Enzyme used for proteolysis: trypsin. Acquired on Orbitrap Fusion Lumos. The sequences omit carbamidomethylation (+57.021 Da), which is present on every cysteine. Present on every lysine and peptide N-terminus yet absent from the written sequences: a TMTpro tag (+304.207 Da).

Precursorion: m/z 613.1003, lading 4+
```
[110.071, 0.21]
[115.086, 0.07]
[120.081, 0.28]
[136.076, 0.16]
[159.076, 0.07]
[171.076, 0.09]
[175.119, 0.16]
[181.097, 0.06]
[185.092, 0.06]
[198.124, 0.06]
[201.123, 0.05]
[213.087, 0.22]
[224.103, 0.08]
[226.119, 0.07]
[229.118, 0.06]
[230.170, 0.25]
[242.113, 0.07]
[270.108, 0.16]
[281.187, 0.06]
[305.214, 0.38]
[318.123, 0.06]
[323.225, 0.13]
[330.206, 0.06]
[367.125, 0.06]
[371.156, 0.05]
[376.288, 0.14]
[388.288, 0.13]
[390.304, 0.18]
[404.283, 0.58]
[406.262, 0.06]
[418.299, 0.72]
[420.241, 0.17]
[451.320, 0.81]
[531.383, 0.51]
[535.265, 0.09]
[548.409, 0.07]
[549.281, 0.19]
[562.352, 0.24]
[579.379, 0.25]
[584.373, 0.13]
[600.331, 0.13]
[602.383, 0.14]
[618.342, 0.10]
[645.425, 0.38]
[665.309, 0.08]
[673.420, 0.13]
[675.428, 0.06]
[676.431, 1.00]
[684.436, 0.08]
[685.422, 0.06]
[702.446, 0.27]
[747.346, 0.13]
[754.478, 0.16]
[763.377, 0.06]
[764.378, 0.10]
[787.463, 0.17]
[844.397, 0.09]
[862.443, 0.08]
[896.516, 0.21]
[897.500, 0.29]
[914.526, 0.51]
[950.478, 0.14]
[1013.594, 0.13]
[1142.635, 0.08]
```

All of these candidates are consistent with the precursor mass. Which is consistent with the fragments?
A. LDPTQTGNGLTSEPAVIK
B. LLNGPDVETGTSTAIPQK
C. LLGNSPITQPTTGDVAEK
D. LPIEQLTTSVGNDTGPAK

Pick B, LLNGPDVETGTSTAIPQK. The counts of b and y ions that match are 2 for A, 10 for B, 4 for C and 3 for D.

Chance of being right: 99%
Fragment assignments: 159.076 internal-TG, 185.092 internal-PD-CO, 198.124 internal-PQ-CO, 201.123 internal-VE-CO, 213.087 internal-PD, 226.119 internal-PQ, 229.118 internal-VE, 270.108 internal-GPD, 305.214 whole tag, 330.206 y3-NH3^2, 390.304 a1, 418.299 b1, 451.320 y1, 531.383 b2, 562.352 y2-NH3, 579.379 y2, 645.425 b3, 676.431 y3, 684.436 b4-H2O, 685.422 b4-NH3, 702.446 b4, 896.516 b6-H2O, 897.500 b6-NH3, 914.526 b6, 1013.594 b7, 1142.635 b8